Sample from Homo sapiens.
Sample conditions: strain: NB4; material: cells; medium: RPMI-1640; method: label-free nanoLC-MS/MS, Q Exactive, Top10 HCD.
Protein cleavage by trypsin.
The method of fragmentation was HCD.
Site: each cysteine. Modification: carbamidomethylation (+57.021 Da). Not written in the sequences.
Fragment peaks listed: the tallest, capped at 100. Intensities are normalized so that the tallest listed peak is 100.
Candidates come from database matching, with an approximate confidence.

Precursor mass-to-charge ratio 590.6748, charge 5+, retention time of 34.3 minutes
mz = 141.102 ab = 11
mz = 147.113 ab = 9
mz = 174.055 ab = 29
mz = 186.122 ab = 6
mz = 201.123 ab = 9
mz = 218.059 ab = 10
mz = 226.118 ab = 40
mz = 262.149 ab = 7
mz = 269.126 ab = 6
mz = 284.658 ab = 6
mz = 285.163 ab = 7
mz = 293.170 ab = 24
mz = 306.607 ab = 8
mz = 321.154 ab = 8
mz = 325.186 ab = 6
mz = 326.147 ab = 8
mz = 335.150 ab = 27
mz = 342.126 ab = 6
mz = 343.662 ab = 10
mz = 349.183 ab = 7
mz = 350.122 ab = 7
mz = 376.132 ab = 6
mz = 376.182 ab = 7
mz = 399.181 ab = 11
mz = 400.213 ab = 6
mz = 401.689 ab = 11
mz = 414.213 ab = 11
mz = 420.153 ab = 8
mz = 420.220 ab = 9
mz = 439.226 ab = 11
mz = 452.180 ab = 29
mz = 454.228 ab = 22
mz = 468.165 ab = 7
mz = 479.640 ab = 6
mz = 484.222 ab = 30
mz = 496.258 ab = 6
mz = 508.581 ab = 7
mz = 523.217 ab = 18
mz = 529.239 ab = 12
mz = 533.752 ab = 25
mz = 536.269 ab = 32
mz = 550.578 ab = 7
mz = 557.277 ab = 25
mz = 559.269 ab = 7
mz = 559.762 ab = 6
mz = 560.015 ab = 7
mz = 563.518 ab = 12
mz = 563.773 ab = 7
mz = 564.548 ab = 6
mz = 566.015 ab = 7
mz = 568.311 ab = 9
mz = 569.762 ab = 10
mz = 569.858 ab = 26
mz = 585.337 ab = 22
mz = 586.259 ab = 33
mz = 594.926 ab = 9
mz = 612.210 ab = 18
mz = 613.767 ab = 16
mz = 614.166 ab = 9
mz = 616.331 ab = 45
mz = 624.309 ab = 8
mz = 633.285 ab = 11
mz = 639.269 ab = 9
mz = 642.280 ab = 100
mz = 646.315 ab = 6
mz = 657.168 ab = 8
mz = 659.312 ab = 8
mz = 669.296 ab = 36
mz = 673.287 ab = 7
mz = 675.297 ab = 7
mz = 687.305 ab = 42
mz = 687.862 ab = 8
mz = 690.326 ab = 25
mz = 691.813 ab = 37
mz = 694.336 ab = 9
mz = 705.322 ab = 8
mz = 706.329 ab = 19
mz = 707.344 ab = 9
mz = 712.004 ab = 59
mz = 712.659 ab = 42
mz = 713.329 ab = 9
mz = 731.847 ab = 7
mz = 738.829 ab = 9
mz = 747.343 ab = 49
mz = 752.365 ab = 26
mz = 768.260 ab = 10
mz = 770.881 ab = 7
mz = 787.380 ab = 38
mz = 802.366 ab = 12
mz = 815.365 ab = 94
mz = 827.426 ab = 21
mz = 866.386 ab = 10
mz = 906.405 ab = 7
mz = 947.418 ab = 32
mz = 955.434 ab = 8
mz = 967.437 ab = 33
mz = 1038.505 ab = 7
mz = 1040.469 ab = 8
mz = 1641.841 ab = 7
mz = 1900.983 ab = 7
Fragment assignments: y2 +SR at 262.149, y3 +S at 349.183, y4 +A at 420.220, y5 +H at 557.277, y6 +H at 694.336, y7^2+ +G at 376.182, y8 +D at 866.386, y9 +T at 967.437, y9^2+ at 484.222, y10^2+ +V at 533.752, y11^2+ +C at 613.767, y12^2+ +G at 642.280, y13^2+ +V at 691.813, y20^3+ at 712.004, b2 +RQ at 285.163, b3 +E at 414.213, b4 +D at 529.239, b5 +G at 586.259, b6 +T at 687.305, b7 +Q at 815.365, b9 +PQ at 1040.469, y12-H2O^2+ at 633.285, y14-NH3^2+ at 747.343, b6-H2O at 669.296, b6-H2O^2+ at 335.150, b7-H2O^2+ at 399.181, a6 at 659.312, VT internal at 201.123, GC internal at 218.059, QP internal at 226.118, PQV internal at 325.186, PQVNGQ internal at 624.309
Candidate peptides:
1. RQEDGTQPQVNGQQVGCVTDGHHASSR via the M+1 peak, 80%
2. RQEDGTQPQVN[Deamidated]GQQVGCVTDGHHASSR, 5%
Precursor neutral mass: 2948.338 Da (M+1 peak)